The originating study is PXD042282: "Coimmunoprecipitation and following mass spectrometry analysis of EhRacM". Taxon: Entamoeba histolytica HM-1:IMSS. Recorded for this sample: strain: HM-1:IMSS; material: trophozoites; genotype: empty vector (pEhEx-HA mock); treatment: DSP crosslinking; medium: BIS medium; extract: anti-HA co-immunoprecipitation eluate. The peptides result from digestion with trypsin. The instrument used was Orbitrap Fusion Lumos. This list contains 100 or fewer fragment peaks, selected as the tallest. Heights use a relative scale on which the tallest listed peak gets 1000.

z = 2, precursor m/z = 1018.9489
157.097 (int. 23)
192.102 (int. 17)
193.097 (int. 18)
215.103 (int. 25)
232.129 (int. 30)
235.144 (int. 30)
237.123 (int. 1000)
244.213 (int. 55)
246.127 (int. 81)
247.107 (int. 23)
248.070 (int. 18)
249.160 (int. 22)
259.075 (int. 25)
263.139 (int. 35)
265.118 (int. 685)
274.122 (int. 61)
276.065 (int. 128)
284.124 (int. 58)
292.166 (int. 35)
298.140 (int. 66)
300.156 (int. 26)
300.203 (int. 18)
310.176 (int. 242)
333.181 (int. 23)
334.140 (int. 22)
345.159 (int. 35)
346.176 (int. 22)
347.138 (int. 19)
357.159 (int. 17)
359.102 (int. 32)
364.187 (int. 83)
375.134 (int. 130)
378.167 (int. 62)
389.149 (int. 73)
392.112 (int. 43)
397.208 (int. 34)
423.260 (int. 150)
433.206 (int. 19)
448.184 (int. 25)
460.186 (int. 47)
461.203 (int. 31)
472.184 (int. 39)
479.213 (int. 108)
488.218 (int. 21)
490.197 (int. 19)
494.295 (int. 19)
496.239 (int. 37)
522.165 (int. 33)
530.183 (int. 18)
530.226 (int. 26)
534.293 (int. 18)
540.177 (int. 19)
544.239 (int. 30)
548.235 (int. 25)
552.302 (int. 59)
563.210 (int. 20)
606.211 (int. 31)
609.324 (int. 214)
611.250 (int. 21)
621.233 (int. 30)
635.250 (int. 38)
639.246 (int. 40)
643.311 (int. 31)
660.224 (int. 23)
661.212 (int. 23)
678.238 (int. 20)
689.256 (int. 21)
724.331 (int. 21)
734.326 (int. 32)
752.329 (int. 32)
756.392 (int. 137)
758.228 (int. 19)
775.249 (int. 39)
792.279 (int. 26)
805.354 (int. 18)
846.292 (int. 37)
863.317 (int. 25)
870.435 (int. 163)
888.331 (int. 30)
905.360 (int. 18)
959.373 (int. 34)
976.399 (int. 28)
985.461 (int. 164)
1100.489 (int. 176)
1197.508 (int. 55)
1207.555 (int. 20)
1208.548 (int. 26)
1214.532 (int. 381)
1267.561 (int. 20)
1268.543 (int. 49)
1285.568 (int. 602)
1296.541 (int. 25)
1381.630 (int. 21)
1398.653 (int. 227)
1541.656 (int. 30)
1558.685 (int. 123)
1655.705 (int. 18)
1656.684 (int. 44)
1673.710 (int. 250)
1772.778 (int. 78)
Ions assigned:
215.103,int. VD
235.144,int. YV-CO
237.123,a2
246.127,int. C(cam)L-CO
247.107,b2-H2O
248.070,int. DC(cam)-CO
263.139,int. YV
265.118,b2
274.122,int. C(cam)L
276.065,int. DC(cam)
292.166,y2-H2O
300.156,int. GEI
310.176,y2
334.140,int. FGE
345.159,int. C(cam)LA
346.176,b3-H2O
364.187,b3
375.134,int. VDC(cam)
378.167,int. YVD
389.149,int. DC(cam)L
423.260,y3
448.184,int. NFGE
460.186,int. DC(cam)LA
461.203,b4-H2O
479.213,b4
488.218,int. VDC(cam)L
534.293,y4-H2O
552.302,y4
609.324,y5
611.250,a5
621.233,b5-H2O
639.246,b5
724.331,a6
752.329,b6
756.392,y6
805.354,b7-H2O
870.435,y7
985.461,y8
1100.489,y9
1197.508,y10-NH3
1214.532,y10
1267.561,y11-H2O
1268.543,y11-NH3
1285.568,y11
1381.630,y12-NH3
1398.653,y12
1541.656,y13-NH3
1558.685,y13
1655.705,y14-H2O
1656.684,y14-NH3
1673.710,y14
1772.778,y15
Assignment: TYVDC(cam)LANDDNFGEIYK, confident
PTMs: carbamidomethylation on C5; Formula: C89H129N21O32S; Calculated mass: 2035.8833 Da; Intensity explained: 82%; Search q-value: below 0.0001; Taxon: Entamoeba histolytica; Observed mass: 2035.883 Da